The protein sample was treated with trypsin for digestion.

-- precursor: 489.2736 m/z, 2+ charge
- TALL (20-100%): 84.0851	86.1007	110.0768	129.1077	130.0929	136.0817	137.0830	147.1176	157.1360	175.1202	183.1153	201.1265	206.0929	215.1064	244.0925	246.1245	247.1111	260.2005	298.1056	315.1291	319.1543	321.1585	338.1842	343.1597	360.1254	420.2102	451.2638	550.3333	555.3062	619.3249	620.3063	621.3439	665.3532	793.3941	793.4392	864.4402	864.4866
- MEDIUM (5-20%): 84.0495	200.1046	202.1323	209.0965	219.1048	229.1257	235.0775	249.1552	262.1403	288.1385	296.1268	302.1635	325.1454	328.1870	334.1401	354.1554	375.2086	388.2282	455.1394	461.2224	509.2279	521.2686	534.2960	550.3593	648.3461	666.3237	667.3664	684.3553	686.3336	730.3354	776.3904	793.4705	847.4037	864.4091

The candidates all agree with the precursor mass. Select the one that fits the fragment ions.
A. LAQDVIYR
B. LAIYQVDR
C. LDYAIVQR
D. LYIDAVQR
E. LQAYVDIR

A = LAQDVIYR. Count of matched b and y ions: 6 for A, 2 for B, 2 for C, 2 for D and 3 for E.

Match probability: 99%
Annotated peaks:
  665.35 y5
  550.33 y4
  451.26 y3
  175.12 y1
  338.18 y2
  864.44 y7
  343.16 internal QDV
  321.16 y2-NH3
  315.13 internal AQD
  157.14 a2
  776.39 y6-NH3
  328.19 internal DVI
  648.35 y5-NH3